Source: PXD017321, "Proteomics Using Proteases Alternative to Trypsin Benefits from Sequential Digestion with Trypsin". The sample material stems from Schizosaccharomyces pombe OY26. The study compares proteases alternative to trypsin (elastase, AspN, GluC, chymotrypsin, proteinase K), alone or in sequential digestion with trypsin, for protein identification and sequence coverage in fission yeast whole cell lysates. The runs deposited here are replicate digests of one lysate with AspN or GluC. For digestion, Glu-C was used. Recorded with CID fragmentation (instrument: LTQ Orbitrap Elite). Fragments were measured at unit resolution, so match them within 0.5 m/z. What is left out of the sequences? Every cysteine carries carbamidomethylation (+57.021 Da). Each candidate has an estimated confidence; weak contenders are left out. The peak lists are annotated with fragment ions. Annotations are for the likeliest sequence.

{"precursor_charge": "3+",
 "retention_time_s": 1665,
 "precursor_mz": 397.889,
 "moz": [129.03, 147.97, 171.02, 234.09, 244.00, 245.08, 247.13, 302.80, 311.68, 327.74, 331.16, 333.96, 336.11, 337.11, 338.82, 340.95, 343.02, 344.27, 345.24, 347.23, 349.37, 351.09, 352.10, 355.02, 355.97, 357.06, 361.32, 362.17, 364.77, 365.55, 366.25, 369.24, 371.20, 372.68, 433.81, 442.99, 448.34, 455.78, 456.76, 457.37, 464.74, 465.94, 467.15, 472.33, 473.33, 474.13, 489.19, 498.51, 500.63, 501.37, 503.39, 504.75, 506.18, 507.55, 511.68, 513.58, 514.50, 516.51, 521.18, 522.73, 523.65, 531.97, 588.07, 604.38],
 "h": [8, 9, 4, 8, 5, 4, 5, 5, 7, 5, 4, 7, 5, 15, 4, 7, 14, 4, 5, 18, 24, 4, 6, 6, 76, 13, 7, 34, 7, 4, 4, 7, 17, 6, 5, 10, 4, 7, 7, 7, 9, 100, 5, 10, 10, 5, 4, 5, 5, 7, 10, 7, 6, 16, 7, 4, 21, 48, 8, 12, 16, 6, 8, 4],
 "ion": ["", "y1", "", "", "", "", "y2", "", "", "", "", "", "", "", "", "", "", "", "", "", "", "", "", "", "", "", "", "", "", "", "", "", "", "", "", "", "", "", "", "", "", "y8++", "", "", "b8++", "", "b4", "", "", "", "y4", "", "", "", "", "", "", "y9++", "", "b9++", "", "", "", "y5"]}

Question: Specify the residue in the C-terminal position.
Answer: E (glutamate).

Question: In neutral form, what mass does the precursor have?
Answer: Multiplying (m/z − 1.00728) by 3 gives a neutral mass of 1190.645 Da.

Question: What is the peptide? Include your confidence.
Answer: CTARVTKKVE
Assignment confidence: 99%

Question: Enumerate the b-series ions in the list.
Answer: b4, b8 and b9.